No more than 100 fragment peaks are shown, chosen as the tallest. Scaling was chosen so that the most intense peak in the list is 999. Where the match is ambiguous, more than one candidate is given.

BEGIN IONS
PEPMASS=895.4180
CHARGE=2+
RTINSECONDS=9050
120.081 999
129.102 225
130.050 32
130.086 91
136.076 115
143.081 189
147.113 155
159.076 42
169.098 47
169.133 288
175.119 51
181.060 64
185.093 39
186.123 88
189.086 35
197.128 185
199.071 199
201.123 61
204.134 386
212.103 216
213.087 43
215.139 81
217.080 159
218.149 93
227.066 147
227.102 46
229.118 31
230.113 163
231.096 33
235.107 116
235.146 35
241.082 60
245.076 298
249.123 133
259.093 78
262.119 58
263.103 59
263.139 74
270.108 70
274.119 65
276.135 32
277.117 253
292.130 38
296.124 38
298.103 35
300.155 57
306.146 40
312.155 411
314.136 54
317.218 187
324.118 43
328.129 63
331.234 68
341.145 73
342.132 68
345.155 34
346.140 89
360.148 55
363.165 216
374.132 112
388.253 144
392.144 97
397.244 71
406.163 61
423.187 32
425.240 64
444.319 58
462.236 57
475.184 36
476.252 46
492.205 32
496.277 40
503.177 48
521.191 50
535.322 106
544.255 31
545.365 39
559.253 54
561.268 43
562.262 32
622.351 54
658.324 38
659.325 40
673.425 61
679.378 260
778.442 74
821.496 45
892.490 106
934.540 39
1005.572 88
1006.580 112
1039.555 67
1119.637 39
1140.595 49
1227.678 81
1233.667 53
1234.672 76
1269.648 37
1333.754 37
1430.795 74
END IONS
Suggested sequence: EDFEETFNVGSFAIGK
P(correct): 0.99
PTMs: none | Precursor mass error: +0.4 ppm | Matched intensity: 45% | Bond coverage: 14 of 15 | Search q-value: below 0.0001 | Protein: 2-oxoglutarate dehydrogenase E1 component (sucA, B4ESQ9) | Position in protein: 132-147 | Residues whose order the peaks leave open: E1-D2
Ions assigned: 120.081: imm. F | 129.102: y_1-H2O | 130.086: y_1-NH3 | 147.113: y_1 | 186.123: y_2-H2O | 204.134: y_2 | 217.080: a_2 | 227.066: b_2-H2O | 245.076: b_2 | 274.119: int. GSF-H2O | 292.130: int. GSF | 306.146: int. SFA | 317.218: y_3 | 345.155: int. TFN-H2O | 363.165: int. TFN | 374.132: b_3-H2O | 388.253: y_4 | 392.144: b_3 | 406.163: int. FEE | 462.236: int. TFNV | 492.205: int. ETFN | 503.177: b_4-H2O | 521.191: b_4 | 535.322: y_5 | 622.351: y_6 | 679.378: y_7 | 778.442: y_8 | 892.490: y_9 | 1039.555: y_10 | 1140.595: y_11 | 1269.648: y_12
Likely also present: AASEPVDIANFQTLLAK/2 at m/z 894.48, with 143.081: b_2 | 218.149: y_2 | 230.113: b_3 | 331.234: y_3 | 444.319: y_4 | 545.365: y_5 | 673.425: y_6 | 1005.572: y_9

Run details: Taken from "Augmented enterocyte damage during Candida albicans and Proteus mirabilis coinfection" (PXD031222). The study's record names Candida albicans and Proteus mirabilis HI4320. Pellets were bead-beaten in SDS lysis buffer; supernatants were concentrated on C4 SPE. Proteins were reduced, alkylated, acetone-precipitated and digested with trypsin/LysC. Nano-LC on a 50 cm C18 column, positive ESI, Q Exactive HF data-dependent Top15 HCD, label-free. Experimental condition: strain: HI4320; medium: KBM cell culture medium; treatment: none (unconditioned medium); time: 5 h. Peptides were generated by digestion with trypsin. Run on Q Exactive HF.